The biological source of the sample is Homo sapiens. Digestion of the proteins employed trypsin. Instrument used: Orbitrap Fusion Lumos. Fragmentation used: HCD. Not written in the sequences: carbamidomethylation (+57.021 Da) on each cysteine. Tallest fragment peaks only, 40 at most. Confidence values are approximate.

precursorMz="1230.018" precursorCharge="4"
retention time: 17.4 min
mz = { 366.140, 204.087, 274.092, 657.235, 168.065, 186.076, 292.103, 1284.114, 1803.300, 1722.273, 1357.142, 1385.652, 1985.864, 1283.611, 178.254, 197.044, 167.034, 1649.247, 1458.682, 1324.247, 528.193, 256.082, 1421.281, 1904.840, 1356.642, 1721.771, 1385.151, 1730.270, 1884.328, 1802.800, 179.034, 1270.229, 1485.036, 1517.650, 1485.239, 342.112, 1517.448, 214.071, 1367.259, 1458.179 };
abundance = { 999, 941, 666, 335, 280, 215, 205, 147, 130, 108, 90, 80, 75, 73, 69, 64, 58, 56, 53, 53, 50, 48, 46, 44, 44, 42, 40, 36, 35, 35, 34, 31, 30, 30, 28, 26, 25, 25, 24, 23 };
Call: not identified
Neutral mass: 4916.043 Da